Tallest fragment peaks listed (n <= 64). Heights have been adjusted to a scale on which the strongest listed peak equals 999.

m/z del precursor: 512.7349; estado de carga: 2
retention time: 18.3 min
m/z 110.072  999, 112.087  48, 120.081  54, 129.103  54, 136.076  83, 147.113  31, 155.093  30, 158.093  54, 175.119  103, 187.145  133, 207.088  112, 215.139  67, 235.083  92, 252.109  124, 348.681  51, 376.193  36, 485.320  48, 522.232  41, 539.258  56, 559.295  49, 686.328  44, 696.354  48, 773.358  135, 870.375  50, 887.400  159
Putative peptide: HNSFYGSGR (confidence 99%)
Elemental formula: C44H61N15O14; Calculated mass: 1023.4522 Da; Intensity explained: 77%; Bond coverage: 6 of 8; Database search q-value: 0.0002; Protein match: Xanthine dehydrogenase/oxidase (LOC100054601, A0A3Q2H3V8); Position in protein: 706-714
Peak identities:
  110.072 imm(H)
  112.087 imm(R-NH3)
  120.081 imm(F)
  136.076 imm(Y)
  158.093 y1-NH3
  175.119 y1
  235.083 b2-NH3
  252.109 b2
  376.193 y4
  522.232 y5-NH3
  539.258 y5
  686.328 y6
  773.358 y7
  870.375 y8-NH3
  887.400 y8

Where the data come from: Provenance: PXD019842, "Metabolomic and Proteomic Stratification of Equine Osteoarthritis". This sample is of Equus caballus origin. Digested with trypsin. Instrument of acquisition: Q Exactive.